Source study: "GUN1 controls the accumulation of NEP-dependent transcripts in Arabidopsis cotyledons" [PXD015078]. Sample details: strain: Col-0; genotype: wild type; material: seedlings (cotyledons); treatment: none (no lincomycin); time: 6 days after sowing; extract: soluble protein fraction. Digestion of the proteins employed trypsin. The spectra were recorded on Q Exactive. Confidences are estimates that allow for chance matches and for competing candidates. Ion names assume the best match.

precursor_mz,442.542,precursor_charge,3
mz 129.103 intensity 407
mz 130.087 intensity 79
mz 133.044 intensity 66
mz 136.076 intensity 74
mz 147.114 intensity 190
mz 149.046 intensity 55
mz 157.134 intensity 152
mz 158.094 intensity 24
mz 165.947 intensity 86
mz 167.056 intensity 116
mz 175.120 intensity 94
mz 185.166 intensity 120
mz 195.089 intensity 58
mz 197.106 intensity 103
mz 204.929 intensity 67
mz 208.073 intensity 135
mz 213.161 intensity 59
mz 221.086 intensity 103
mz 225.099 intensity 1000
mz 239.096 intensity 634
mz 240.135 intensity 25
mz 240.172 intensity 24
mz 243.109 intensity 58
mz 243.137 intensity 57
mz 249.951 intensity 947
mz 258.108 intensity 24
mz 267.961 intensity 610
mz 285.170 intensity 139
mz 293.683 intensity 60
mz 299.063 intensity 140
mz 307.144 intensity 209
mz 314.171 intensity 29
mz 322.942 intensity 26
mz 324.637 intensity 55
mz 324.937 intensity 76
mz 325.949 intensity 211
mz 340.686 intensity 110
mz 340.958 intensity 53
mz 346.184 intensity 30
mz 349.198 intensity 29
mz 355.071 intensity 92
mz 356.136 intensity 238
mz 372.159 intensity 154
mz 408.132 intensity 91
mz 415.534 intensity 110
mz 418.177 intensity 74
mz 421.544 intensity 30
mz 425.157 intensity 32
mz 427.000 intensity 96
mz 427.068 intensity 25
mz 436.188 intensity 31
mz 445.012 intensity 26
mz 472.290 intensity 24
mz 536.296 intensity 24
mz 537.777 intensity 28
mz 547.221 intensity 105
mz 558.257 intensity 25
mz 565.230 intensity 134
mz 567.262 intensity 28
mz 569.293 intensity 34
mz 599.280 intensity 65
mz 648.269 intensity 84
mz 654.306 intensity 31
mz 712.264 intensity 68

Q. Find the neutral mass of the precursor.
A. Neutral mass: 1324.604 Da; formula: (m/z − 1.00728) × 3.

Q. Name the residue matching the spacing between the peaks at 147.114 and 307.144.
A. Spacing 160.030 -> cysteine (C) with carbamidomethylation, residue mass 160.031.

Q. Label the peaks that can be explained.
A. 147.114: y1, 307.144: y2, 436.188: y3, 565.230: y4, 712.264: y5, 129.103: b2++, 130.087: y1-NH3, 418.177: y3-H2O, 547.221: y4-H2O, 648.269: y5-CH4SO, 240.172: b2-NH3, 133.044: imm C(cam)

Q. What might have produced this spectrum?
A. KKEEVM[+15.9949]EEC[+57.0215]K - 0.99